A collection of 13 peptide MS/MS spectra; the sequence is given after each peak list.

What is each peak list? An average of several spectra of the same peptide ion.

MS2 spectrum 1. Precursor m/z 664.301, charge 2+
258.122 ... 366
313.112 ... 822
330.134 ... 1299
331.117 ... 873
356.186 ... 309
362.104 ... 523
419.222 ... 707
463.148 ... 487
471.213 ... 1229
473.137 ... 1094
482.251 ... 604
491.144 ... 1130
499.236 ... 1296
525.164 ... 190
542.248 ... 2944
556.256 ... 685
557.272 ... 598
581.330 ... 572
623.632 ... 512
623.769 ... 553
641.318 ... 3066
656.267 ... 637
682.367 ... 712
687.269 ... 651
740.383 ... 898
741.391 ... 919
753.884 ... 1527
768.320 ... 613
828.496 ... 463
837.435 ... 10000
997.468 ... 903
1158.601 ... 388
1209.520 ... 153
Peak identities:
* 837.435 = y8
* 641.318 = y6
* 542.248 = y5
* 499.236 = y9^2
* 471.213 = y4
* 491.144 = b4
* 473.137 = b4-18
* 997.468 = y9
* 740.383 = y7
* 331.117 = b3
* 313.112 = b3-18
* 419.222 = y8^2
* 556.256 = y10^2
* 687.269 = b6
* 768.320 = b7-18
* 482.251 = internal PVVAD
* 581.330 = internal PVVADV
* 362.104 = internal SNC(cam)
* 463.148 = a4
* 356.186 = y3
Proposed sequence: ESNC(cam)PVVADVTH
Reliability: 99%
Modified residues: carbamidomethylation on C4
Calculated mass: 1326.5874 Da

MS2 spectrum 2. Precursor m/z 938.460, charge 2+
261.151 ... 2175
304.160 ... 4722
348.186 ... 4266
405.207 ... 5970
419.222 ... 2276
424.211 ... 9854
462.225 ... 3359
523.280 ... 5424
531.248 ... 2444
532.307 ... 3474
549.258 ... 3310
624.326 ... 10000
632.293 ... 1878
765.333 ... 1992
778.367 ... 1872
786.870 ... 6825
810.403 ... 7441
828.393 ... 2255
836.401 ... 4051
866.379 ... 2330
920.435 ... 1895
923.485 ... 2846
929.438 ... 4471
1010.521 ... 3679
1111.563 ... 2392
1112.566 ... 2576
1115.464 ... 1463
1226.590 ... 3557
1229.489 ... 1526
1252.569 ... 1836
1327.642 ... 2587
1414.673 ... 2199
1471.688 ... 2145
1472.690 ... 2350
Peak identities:
* 624.326 = y5
* 424.211 = y3
* 810.403 = y6
* 786.870 = y14^2
* 405.207 = b4
* 523.280 = y4
* 304.160 = b3
* 929.438 = precursor-18^2
* 348.186 = internal FVT
* 836.401 = y15^2
* 1010.521 = y8
* 1226.590 = y10
* 462.225 = b5
* 549.258 = b6
* 923.485 = y7
* 1327.642 = y11
* 1112.566 = y9 13C
* 531.248 = b6-18
* 1111.563 = y9
* 1472.690 = y13 13C
* 866.379 = b9
* 1414.673 = y12
* 261.151 = y2
* 1471.688 = y13
* 765.333 = b8
* 632.293 = b7-18
* 1252.569 = b12
Proposed sequence: GFVTGSTDTSLWTVYNK
Reliability: 99%
Modified residues: none
Calculated mass: 1874.9050 Da

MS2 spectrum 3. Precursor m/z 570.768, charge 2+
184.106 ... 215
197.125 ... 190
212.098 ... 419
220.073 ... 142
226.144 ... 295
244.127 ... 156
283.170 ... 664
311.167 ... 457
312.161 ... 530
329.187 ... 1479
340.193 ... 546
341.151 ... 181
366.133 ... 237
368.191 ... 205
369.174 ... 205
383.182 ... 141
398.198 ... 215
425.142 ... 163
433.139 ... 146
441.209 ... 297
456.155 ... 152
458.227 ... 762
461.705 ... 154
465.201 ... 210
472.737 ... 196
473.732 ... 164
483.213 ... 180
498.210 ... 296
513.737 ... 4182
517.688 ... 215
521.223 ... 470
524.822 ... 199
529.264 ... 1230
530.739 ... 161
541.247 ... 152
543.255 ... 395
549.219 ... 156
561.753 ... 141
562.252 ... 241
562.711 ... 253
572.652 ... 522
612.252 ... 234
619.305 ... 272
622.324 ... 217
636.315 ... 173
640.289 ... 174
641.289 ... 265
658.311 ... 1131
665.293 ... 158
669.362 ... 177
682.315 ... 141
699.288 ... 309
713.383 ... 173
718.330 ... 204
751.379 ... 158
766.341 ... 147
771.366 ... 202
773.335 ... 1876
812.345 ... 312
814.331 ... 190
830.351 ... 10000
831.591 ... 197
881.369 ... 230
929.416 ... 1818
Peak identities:
* 830.351 = y8
* 513.737 = y10^2
* 773.335 = y7
* 929.416 = y9
* 329.187 = y3
* 529.264 = y5
* 658.311 = y6
* 458.227 = y4
* 283.170 = a4
* 340.193 = a5
* 312.161 = y3-17
* 311.167 = b4
* 212.098 = b3
* 441.209 = y4-17
* 498.210 = internal PVGDE
* 641.289 = y6-17
* 562.252 = precursor-17^2
* 612.252 = b7
* 184.106 = a3
* 465.201 = b6-18
* 368.191 = b5
* 369.174 = internal PVGD
* 197.125 = internal PV
* 483.213 = b6
* 640.289 = y6-18
* 561.753 = precursor-18^2
Proposed sequence: GGPVGDEAEPGR
Reliability: 99%
Modified residues: none
Calculated mass: 1139.5207 Da

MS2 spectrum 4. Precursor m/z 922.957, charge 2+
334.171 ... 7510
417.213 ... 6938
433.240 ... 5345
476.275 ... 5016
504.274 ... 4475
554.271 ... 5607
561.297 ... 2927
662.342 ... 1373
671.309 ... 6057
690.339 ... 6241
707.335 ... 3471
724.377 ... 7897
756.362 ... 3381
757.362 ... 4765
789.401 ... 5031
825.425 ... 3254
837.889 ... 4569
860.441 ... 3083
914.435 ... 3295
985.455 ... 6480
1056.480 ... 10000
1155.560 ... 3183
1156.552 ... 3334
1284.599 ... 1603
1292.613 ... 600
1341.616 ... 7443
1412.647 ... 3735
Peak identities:
* 1056.480 = y10
* 724.377 = y7
* 334.171 = b3
* 1341.616 = y13
* 417.213 = y4
* 985.455 = y9
* 690.339 = b7
* 671.309 = y13^2
* 554.271 = y5
* 433.240 = b4
* 789.401 = b8
* 476.275 = a5
* 837.889 = y16^2
* 504.274 = b5
* 1412.647 = y14
* 707.335 = y7-17
* 756.362 = y15^2
* 1156.552 = y11 13C
* 914.435 = precursor-17^2
* 825.425 = y8
* 1155.560 = y11
* 860.441 = b9
* 561.297 = b6
* 1284.599 = y12
* 662.342 = a7
Proposed sequence: GLYVAGEVAC(cam)TGLHGANR
Reliability: 99%
Modified residues: carbamidomethylation on C10
Calculated mass: 1843.8999 Da

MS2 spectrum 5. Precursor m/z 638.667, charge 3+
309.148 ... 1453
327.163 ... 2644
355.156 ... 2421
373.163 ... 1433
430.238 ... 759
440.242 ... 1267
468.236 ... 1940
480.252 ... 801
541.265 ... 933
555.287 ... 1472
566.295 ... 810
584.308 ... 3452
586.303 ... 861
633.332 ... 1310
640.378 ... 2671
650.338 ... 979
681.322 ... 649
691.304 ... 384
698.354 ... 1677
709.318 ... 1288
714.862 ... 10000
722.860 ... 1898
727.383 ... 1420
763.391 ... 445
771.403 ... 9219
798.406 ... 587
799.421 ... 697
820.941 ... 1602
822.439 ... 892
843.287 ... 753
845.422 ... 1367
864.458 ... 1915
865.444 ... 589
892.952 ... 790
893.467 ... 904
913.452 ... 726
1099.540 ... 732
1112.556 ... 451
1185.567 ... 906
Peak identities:
* 714.862 = y12^2
* 771.403 = y13^2
* 584.308 = y5
* 355.156 = b4-18
* 468.236 = b5-18
* 864.458 = y15^2
* 698.354 = y6
* 820.941 = y14^2
* 555.287 = y10^2
* 373.163 = b4
* 633.332 = y11^2
* 893.467 = y16^2 13C
* 892.952 = y16^2
* 430.238 = y3
* 1099.540 = b10-18
* 681.322 = y6-17
Proposed sequence: EGSVIYRPSQVNPGWPK
Reliability: 99%
Modified residues: none
Calculated mass: 1912.9795 Da

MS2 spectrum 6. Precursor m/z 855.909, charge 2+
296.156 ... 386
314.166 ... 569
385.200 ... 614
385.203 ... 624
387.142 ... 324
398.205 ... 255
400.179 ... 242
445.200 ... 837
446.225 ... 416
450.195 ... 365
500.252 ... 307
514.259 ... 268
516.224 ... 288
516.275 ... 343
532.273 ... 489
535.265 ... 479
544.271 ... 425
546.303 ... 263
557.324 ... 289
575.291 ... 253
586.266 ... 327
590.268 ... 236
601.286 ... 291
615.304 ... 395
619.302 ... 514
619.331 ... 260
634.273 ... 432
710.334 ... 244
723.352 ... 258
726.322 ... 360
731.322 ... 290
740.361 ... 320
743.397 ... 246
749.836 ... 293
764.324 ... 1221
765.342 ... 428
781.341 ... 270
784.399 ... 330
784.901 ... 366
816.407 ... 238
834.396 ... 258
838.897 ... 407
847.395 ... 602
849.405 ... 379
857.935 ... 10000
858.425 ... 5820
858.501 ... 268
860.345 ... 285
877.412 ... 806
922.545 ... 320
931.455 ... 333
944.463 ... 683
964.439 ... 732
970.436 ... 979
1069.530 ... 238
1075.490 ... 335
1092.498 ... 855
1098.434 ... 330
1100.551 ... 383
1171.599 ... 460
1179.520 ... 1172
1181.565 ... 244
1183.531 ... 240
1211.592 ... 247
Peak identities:
* 764.324 = y6
* 1179.520 = y10
* 1092.498 = y9
* 877.412 = y7
* 964.439 = y8
* 385.203 = b4
* 847.395 = precursor-17^2
* 314.166 = b3
* 619.302 = b6
* 532.273 = b5
* 535.265 = y4
* 296.156 = b3-18
* 450.195 = internal FSQS
* 726.322 = y13-17^2
* 1075.490 = y9-17
* 601.286 = b6-18
* 514.259 = b5-18
* 834.396 = b8
* 590.268 = y10^2
Proposed sequence: ELAAFSQSLDNSLC(cam)R
Reliability: 99%
Modified residues: carbamidomethylation on C14
Calculated mass: 1709.8043 Da

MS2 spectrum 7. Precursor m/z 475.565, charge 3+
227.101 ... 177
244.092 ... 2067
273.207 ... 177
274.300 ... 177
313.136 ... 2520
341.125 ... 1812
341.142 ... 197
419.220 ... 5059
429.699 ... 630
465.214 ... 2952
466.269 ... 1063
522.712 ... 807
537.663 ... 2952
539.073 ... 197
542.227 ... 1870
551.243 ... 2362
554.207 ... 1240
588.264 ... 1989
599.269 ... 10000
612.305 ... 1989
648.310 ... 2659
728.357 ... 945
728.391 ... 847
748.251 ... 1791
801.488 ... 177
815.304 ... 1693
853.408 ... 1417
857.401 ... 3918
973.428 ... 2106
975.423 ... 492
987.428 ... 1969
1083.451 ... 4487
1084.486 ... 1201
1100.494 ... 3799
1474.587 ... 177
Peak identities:
* 599.269 = y9^2
* 1083.451 = y8-17
* 857.401 = y6
* 1100.494 = y8
* 551.243 = b6-17
* 542.227 = y8-17^2
* 975.423 = b9
* 341.142 = internal PQD
Proposed sequence: GAVPQDYEDFKR
Reliability: 90%
Modified residues: none
Calculated mass: 1423.6732 Da

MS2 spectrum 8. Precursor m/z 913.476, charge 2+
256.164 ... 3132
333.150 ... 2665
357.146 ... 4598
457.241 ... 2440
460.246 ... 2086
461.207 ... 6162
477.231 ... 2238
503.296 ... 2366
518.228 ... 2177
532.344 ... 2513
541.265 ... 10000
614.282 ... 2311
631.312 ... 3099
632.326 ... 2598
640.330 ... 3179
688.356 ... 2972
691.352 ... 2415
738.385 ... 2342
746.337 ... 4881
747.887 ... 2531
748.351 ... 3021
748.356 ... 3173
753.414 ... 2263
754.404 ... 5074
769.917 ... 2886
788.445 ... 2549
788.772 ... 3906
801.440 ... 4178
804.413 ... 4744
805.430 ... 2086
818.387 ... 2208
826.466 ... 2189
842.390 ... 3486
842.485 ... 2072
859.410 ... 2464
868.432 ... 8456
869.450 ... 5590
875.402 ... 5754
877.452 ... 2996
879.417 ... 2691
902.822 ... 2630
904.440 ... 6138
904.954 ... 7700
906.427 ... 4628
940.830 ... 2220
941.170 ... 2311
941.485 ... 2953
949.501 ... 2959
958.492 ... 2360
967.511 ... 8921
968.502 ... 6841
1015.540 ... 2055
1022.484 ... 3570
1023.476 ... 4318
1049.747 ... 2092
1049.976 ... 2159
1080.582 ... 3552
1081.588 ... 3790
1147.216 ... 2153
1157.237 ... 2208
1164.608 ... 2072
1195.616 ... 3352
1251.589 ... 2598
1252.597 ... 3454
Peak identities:
* 541.265 = y6
* 967.511 = y10
* 868.432 = y9
* 904.954 = precursor-17^2
* 968.502 = y10 13C
* 461.207 = b4
* 904.440 = precursor-18^2
* 869.450 = y9 13C
* 746.337 = b7
* 804.413 = y16^2
* 357.146 = y4
* 1081.588 = y11 13C
* 1080.582 = y11
* 842.390 = b8-17
* 1195.616 = y12
* 640.330 = y7
* 631.312 = b6
* 949.501 = y10-18
* 333.150 = b3
* 632.326 = b6 13C
* 859.410 = b8
* 958.492 = b9
* 738.385 = y15-18^2
* 614.282 = b6-17
* 753.414 = y8
* 518.228 = b5
Proposed sequence: FANQGLDIVDLVALSGGH
Reliability: 99%
Modified residues: none
Calculated mass: 1824.9370 Da

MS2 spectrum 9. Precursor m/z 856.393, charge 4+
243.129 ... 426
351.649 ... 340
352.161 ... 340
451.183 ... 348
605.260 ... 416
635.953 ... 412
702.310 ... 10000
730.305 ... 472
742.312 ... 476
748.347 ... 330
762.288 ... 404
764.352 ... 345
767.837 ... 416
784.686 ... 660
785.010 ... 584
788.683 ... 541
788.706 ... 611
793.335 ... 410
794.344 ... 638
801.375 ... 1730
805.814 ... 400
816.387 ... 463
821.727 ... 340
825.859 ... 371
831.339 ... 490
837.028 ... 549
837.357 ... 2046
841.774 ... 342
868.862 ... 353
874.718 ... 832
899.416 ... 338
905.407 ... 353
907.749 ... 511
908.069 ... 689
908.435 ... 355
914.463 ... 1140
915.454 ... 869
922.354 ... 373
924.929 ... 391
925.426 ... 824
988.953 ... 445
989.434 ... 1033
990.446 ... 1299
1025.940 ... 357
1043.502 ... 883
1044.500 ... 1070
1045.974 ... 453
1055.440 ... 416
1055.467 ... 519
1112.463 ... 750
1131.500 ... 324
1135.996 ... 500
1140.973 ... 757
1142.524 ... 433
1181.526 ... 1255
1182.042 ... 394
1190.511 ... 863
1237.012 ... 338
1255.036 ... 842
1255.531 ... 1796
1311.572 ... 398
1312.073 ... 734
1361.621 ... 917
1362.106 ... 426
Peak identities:
* 702.310 = y5
* 1255.531 = b23^2 13C
* 801.375 = y6
* 990.446 = b18^2
* 1181.526 = b22-18^2
* 914.463 = y7
* 1044.500 = y8 13C
* 1043.502 = y8
* 915.454 = y7 13C
* 1190.511 = b22^2
* 1255.036 = b23^2
* 874.718 = b24^3
* 1140.973 = b21^2
* 1112.463 = b20^2
* 1312.073 = b24^2 13C
* 908.069 = b25^3 13C
* 837.028 = b23^3
* 907.749 = b25^3
* 243.129 = internal EL
* 605.260 = y4
* 1311.572 = b24^2
* 1182.042 = b22-18^2 13C
Proposed sequence: EFLAEQHRPEEQNEAGGGEDGVELVPEDWR
Reliability: 90%
Modified residues: none
Calculated mass: 3421.5447 Da

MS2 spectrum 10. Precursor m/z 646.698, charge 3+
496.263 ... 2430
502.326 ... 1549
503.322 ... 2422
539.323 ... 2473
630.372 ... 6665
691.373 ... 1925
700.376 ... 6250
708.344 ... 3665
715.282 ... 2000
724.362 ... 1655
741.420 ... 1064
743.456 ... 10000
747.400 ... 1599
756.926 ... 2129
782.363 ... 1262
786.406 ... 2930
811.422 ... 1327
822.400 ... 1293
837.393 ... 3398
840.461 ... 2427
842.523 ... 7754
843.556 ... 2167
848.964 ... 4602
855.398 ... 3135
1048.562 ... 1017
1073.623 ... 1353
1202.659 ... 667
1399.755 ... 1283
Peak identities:
* 743.456 = y6
* 842.523 = y7
* 630.372 = y5
* 700.376 = y12^2
* 848.964 = y15^2
* 539.323 = b6
* 840.461 = y15-17^2
* 756.926 = y13^2
* 691.373 = y12-18^2
* 502.326 = y4
* 1399.755 = y12
Proposed sequence: GAIPSLPTETEVLQLIEK
Reliability: 90%
Modified residues: none
Calculated mass: 1937.0721 Da

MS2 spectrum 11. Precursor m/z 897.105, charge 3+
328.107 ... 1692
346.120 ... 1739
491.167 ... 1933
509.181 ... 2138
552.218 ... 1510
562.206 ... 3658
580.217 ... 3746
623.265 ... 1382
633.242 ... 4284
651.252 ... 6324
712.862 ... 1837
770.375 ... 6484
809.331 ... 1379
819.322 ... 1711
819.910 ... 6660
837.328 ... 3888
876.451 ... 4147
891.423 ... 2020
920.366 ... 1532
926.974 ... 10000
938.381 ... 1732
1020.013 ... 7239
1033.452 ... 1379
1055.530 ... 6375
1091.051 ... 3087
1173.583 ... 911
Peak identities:
* 926.974 = y17^2
* 1020.013 = y18^2
* 819.910 = y15^2
* 770.375 = y14^2
* 1055.530 = y19^2
* 651.252 = b6
* 633.242 = b6-18
* 876.451 = y16^2
* 837.328 = b7
* 580.217 = b5
* 562.206 = b5-18
* 1091.051 = y20^2
* 509.181 = b4
* 891.423 = precursor-17^3
* 491.167 = b4-18
* 712.862 = y13^2
* 346.120 = b3
* 938.381 = b8
* 819.322 = b7-18
* 328.107 = b3-18
* 920.366 = b8-18
* 552.218 = a5
* 623.265 = a6
* 809.331 = a7
* 1033.452 = b9-18
Proposed sequence: ESEYAAWTLVN(deam)GYALNHATIATHR
Reliability: 90%
Modified residues: deamidation on N11
Calculated mass: 2688.2932 Da

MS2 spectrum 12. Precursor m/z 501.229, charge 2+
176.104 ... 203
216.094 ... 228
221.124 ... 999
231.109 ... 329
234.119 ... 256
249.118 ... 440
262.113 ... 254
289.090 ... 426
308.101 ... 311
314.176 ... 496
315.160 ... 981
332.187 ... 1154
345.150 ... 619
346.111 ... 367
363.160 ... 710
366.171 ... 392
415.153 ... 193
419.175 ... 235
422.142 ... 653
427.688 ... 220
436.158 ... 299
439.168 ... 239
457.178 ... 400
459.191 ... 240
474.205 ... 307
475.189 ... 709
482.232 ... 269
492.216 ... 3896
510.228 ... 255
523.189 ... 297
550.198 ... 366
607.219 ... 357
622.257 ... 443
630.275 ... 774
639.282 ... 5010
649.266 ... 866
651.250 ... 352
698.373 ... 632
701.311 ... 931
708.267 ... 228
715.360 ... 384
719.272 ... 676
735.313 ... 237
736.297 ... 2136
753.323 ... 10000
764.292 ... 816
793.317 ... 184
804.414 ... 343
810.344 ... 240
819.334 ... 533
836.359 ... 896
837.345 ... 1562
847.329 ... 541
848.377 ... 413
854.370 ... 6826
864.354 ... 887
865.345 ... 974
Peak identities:
* 753.323 = y6
* 854.370 = y7
* 639.282 = y5
* 492.216 = y4
* 736.297 = y6-17
* 332.187 = y3
* 221.124 = a2
* 315.160 = y3-17
* 836.359 = y7-18
* 363.160 = b3
* 475.189 = y4-17
* 422.142 = internal NFC(cam)
* 345.150 = b3-18
* 314.176 = y3-18
* 622.257 = y5-17
* 249.118 = b2
* 289.090 = internal C(cam)Q
* 346.111 = internal C(cam)QG
* 550.198 = internal NFC(cam)Q
* 231.109 = b2-18
* 308.101 = internal FC(cam)
* 474.205 = y4-18
* 436.158 = internal FC(cam)Q
* 523.189 = internal TNFC(cam)
* 482.232 = a4
* 234.119 = internal NF-28
* 510.228 = b4
* 262.113 = internal NF
* 419.175 = y7-17^2
* 216.094 = internal TN
* 427.688 = y7^2
Proposed sequence: FTNFC(cam)QGK
Reliability: 99%
Modified residues: carbamidomethylation on C5
Calculated mass: 1000.4437 Da
Source protein: Methylenetetrahydrofolate reductase (NADH) 1 (Q9SE94)
Organism: Zea mays

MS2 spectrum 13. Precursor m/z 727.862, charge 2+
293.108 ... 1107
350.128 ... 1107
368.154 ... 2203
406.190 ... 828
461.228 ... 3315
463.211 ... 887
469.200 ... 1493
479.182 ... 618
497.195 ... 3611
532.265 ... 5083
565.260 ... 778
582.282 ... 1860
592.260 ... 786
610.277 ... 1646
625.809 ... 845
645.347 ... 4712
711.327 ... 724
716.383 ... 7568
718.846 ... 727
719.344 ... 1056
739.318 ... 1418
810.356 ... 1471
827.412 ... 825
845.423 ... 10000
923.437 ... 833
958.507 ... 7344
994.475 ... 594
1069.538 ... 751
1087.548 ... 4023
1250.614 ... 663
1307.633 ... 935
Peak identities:
* 845.423 = y8
* 716.383 = y7
* 958.507 = y9
* 532.265 = y5
* 645.347 = y6
* 1087.548 = y10
* 497.195 = b4
* 461.228 = y4
* 368.154 = b3
* 582.282 = a5
* 610.277 = b5
* 469.200 = a4
* 810.356 = b7
* 739.318 = b6
* 293.108 = internal YE
* 350.128 = internal GYE
* 719.344 = precursor-17^2
* 1307.633 = y12
* 463.211 = internal GYEL
* 625.809 = y11^2
* 923.437 = b8
* 406.190 = internal YEL
* 827.412 = y8-18
* 1069.538 = y10-18
* 718.846 = precursor-18^2
* 711.327 = a6
* 1250.614 = y11
* 479.182 = b4-18
* 994.475 = b9
Proposed sequence: FGYELEALAGQEK
Reliability: 99%
Modified residues: none
Calculated mass: 1453.7089 Da

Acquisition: The sample is from Zea mays. Which fragmentation method? CID.